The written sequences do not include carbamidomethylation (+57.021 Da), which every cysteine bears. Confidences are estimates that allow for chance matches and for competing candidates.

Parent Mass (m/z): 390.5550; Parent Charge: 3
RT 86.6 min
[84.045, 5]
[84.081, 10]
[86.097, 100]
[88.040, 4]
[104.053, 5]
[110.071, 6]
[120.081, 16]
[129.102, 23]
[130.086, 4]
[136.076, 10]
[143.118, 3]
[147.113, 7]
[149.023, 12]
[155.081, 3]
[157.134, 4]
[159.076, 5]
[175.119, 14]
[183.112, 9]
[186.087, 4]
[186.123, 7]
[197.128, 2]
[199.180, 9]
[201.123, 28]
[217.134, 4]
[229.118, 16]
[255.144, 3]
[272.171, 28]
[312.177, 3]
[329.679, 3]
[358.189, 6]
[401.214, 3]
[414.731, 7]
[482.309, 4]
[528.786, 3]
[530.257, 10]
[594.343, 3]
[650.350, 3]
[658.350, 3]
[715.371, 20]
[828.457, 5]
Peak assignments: 86.097 = imm L/I, 272.171 = y2, 201.123 = a2, 715.371 = y6, 229.118 = b2, 175.119 = y1, 84.081 = imm K-NH3, 530.257 = y4, 186.123 = int. GK, 414.731 = y7++, 358.189 = y6++, 828.457 = y7, 84.045 = imm E-H2O, 88.040 = imm D, 658.350 = y5, 255.144 = y2-NH3, 401.214 = y3, 528.786 = y9++, 329.679 = y5++
Best hit: LDLLGKEEPR (prob. 99%)
Modified residues: none
Calculated monoisotopic mass: 1168.6452 Da
Precursor mass error: -1.7 ppm
Explained intensity: 67%
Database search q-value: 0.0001
Stretches of unproven order: none

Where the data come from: Sample conditions: organism: cyanobacterial consortium (Candidatus Phormidium alkaliphilum with heterotrophic bacteria); material: cell pellet; treatment: 13C-bicarbonate (2% 13C); setting: stirred photobioreactor, 16:8 h light:dark. The peptides come from proteins digested with trypsin. MS2 spectra: HCD, acquired on Q Exactive.